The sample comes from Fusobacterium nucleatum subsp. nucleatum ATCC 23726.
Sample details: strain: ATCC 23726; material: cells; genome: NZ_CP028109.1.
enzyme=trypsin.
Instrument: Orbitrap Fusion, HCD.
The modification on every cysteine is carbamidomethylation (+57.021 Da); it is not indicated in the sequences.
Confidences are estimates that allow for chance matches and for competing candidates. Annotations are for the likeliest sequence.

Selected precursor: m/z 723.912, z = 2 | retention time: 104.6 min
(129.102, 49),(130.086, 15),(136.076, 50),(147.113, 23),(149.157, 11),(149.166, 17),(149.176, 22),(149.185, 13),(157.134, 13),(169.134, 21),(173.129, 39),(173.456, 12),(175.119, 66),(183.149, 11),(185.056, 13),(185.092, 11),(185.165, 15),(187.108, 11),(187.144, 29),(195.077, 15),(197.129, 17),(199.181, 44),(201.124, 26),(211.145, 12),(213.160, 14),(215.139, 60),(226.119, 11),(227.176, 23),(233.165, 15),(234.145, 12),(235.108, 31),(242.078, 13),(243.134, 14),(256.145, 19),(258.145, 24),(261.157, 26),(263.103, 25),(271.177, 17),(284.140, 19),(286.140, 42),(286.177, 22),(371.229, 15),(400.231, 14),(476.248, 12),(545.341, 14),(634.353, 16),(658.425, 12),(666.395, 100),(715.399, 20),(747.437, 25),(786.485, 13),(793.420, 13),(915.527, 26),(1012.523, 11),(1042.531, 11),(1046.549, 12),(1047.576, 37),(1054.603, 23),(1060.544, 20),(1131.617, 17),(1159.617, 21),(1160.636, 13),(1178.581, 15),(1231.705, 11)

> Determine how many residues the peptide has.
Number of residues: 12.

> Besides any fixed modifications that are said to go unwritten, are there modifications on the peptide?
None.

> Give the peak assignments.
175.119: y(1) +R; 545.341: y(5); 658.425: y(6) +L; 786.485: y(7) +Q; 915.527: y(8) +E; 666.395: y(11)++ +FIR; 263.103: b(2) +DF; 1060.544: b(9); 1159.617: b(10) +V; 271.177: y(2)-NH3; 1054.603: y(9)-NH3; 1042.531: b(9)-H2O; 235.108: a(2); 1131.617: a(10); 715.399: parent-NH3++; 258.145: ASV internal; 371.229: LASV internal

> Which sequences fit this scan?
DFIREQLASVLR [0.90]